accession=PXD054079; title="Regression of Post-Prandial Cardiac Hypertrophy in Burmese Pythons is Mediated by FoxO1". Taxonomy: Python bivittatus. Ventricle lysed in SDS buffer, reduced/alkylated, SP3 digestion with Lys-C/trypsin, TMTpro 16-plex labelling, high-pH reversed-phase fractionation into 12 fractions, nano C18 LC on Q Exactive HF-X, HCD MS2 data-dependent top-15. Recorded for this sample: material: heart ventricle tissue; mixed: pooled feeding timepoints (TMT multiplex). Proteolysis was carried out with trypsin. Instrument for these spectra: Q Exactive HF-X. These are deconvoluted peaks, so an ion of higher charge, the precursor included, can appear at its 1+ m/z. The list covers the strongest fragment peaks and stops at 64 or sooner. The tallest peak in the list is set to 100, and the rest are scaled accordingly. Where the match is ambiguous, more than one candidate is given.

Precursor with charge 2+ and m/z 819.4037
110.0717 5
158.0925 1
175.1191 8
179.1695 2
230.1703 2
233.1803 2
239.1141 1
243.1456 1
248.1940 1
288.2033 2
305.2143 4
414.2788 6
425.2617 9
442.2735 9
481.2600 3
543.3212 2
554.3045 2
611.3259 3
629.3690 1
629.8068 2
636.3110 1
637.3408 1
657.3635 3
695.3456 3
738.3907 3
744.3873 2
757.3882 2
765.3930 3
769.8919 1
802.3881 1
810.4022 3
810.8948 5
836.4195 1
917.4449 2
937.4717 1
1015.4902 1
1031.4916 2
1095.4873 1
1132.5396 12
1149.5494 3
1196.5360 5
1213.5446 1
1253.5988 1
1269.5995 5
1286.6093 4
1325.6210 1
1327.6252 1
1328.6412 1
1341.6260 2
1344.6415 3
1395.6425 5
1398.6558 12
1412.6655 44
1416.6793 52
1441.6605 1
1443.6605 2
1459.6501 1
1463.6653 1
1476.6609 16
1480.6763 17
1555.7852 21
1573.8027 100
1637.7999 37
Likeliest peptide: (+304.21)-HTNYTM(+31.99)EHIR (tentative)
Measured neutral mass: 1636.793 Da
Fragment ions: 110.0717 (imm. H) | 158.0925 (y1-NH3) | 175.1191 (y1) | 288.2033 (y2) | 305.2143 (tag ion) | 414.2788 (a1) | 425.2617 (y3) | 442.2735 (b1) | 543.3212 (b2) | 554.3045 (y4) | 629.3690 (a3) | 657.3635 (b3) | 810.4022 (p-H2O++) | 810.8948 (p-NH3++) | 1095.4873 (y8) | 1196.5360 (y9) | 1213.5446 (b7) | 1637.7999 (p)